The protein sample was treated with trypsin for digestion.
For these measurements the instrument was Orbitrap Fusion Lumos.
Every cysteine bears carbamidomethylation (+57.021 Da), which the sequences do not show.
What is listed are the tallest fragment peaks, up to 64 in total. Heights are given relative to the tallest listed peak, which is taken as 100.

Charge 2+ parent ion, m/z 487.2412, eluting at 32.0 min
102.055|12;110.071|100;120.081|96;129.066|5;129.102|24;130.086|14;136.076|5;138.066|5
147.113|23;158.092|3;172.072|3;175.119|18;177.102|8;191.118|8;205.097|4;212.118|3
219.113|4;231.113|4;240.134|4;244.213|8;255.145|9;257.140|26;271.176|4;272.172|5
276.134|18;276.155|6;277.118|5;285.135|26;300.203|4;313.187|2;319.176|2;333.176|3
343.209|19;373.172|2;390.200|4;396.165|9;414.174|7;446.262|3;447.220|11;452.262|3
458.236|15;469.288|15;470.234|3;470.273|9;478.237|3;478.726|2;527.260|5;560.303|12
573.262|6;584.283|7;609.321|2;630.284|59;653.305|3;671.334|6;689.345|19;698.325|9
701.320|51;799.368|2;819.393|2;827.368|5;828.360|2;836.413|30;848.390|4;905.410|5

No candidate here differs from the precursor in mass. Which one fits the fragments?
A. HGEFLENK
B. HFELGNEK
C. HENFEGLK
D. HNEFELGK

Selected: B, HFELGNEK.

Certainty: 0.99
Identified fragments: 102.055 [immonium E], 110.071 [immonium H], 120.081 [immonium F], 129.102 [y1-H2O], 130.086 [y1-NH3], 147.113 [y1], 172.072 [GN internal], 257.140 [a2], 276.155 [y2], 277.118 [FE internal], 285.135 [b2], 373.172 [y3-NH3], 390.200 [y3], 396.165 [b3-H2O], 414.174 [b3], 447.220 [y4], 478.237 [parent-H2O^2+], 478.726 [parent-NH3^2+], 527.260 [b4], 560.303 [y5], 584.283 [b5], 671.334 [y6-H2O], 689.345 [y6], 698.325 [b6], 799.368 [a7], 819.393 [y7-NH3], 827.368 [b7], 836.413 [y7]